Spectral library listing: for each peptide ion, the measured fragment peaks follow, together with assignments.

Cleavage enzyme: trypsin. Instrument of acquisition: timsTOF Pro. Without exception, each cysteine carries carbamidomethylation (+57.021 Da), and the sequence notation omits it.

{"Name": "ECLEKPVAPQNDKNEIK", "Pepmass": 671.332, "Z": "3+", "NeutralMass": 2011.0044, "ions": {"860.433": [100, "y7"], "665.663": [82, "precursor-NH3+++"], "543.276": [62, "y9++"], "861.964": [53, "y15++"], "927.453": [51, "b8"], "628.324": [50, "y11++"], "676.852": [47, "y12++"], "578.797": [46, "y10++"], "665.340": [46, "precursor-H2O+++"], "403.161": [33, "b3"], "584.941": 28, "575.313": 27, "653.691": 26, "746.391": [26, "y6"], "290.078": [24, "b2"], "928.435": 23, "685.885": 22, "867.909": [22, "b15-H2O++"], "631.374": [21, "y5"], "806.434": 21, "525.294": 21, "638.387": 21, "909.438": [21, "b8-H2O"], "677.846": 20, "939.435": 20, "272.065": [20, "b2-H2O"], "535.253": 20, "624.086": 19, "877.406": 19, "665.325": 18, "449.659": 18, "658.197": 18, "988.484": [18, "y8"], "455.184": [17, "int PQND"], "1085.553": [17, "y9"], "642.291": [16, "b5-H2O"], "661.296": 16, "910.926": 15, "463.105": 15, "498.304": 15, "699.724": 14, "812.891": 14, "334.168": 14, "773.792": 14, "757.320": 14, "828.410": 14, "426.072": 14, "789.642": 14, "924.432": 14, "667.702": 14, "474.551": 13, "680.817": 13, "805.422": [13, "y14++"], "895.914": 13, "454.257": 13, "843.408": [13, "y7-NH3"], "1156.592": [13, "y10"], "701.294": 13, "503.270": [13, "y4"], "906.833": 12, "887.312": 12, "398.700": 12, "924.446": [12, "b16-H2O++"], "682.697": 12, "470.726": 12, "526.224": 12, "664.202": 12, "741.869": 12, "1065.100": 12, "628.001": 12, "1001.549": 12, "1045.429": 12, "826.359": 12, "514.193": [11, "b4-H2O"], "549.552": 11, "532.202": [11, "b4"], "589.317": 11, "628.693": 11, "741.391": 11, "530.580": 11, "659.827": 11, "486.633": 11, "545.844": 11, "472.039": 11, "515.619": 11, "622.115": 11, "696.318": 11, "243.173": [11, "y2-NH3"], "733.347": 11, "907.491": 11, "939.455": 11, "357.451": 10, "538.295": 10, "571.253": 10, "723.343": 10, "566.254": 10, "584.571": 10, "752.372": 10, "552.128": 10, "677.285": 10}}
Confidence: 99%

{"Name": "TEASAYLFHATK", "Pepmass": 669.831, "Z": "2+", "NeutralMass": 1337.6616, "ions": {"603.317": [100, "y5"], "1110.579": 72, "879.460": [72, "y7"], "716.400": 59, "232.091": 58, "231.096": [58, "b2"], "1108.565": 53, "1091.541": [42, "y10-NH3"], "763.391": 34, "1038.521": 31, "605.245": [31, "b6-H2O"], "469.259": 30, "951.513": 28, "554.785": [27, "y10++"], "484.250": 27, "485.221": 27, "632.310": 25, "950.492": [25, "y8"], "1037.522": 25, "970.494": 25, "625.330": 24, "556.300": 22, "533.292": 22, "762.381": 22, "716.414": [21, "y6"], "251.145": 21, "805.404": 20, "1037.538": [20, "y9"], "528.763": 20, "1138.616": 20, "788.634": 19, "817.427": 19, "257.108": 19, "661.368": 19, "844.455": 19, "610.803": [18, "y11-NH3++"], "319.197": [18, "y3"], "324.135": 18, "660.855": 18, "702.338": 18, "546.259": [18, "b10++"], "945.444": 18, "619.301": 17, "950.478": 17, "1109.549": 17, "691.356": 17, "920.464": 17, "1139.601": 17, "435.221": [16, "int SAYL"], "584.220": 16, "513.271": 16, "655.331": 16, "604.284": 16, "353.136": 16, "573.937": 16, "737.340": 15, "862.438": [15, "y7-NH3"], "389.167": [15, "b4"], "498.739": 15, "895.055": 15, "833.412": 15, "398.203": 14, "534.210": 14, "562.276": 14, "861.403": 14, "922.493": 14, "235.391": 13, "657.759": 13, "1048.552": 13, "623.249": 13, "891.403": 13, "952.495": 13, "978.562": 12, "266.107": 12, "630.278": 12, "432.208": 12, "1108.583": [12, "y10"], "556.440": 12, "595.264": 11, "938.477": 11, "570.308": 11, "371.145": 11, "792.383": 11, "791.387": 10, "1073.487": [10, "b10-H2O"], "359.205": 10, "456.248": [10, "y4"], "918.485": 10, "641.290": 10, "623.261": [9, "b6"], "1113.251": 9, "1110.628": 9, "442.184": 9, "1025.519": 9, "962.476": 8, "357.957": 8, "1038.941": 7, "699.352": 7, "672.375": 7, "1020.524": [5, "y9-NH3"]}}
Confidence: 99%